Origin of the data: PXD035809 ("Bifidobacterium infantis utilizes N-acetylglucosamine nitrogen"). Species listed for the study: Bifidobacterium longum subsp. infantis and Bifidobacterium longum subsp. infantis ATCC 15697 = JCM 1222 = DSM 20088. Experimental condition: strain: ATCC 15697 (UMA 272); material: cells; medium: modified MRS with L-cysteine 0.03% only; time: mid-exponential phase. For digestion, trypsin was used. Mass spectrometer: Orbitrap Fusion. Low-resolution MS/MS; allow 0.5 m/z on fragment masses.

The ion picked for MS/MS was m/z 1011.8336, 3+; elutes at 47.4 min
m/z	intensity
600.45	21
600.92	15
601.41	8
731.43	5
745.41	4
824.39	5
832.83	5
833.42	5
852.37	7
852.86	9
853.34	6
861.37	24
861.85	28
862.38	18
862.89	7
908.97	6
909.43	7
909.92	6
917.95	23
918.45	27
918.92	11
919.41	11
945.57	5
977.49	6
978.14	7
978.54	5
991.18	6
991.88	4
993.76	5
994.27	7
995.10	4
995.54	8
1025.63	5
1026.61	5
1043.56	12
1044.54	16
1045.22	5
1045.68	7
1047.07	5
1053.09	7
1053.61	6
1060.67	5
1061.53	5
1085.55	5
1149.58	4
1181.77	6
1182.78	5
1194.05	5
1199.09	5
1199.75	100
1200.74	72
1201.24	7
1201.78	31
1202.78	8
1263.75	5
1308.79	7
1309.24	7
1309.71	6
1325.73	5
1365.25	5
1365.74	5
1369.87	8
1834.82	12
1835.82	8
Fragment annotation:
- 1199.75: y11
- 600.45: y11++
- 1369.87: y13
- 832.83: b17++
- 861.85: b18++
- 1834.82: b19
- 917.95: b19++
- 1263.75: b26++
- 1181.77: y11-H2O
- 852.37: b18-H2O++
- 908.97: b19-H2O++
- 1043.56: y20-NH3++ or y20-H2O++
- 1200.74: y11 isotope
- 1835.82: b19 isotope
Likeliest peptide: DADANAQGSTTMADLMAGLPPLLLGTYTPK
Confidence: 60%
Next best: other (40%)
Precursor neutral mass: 3032.479 Da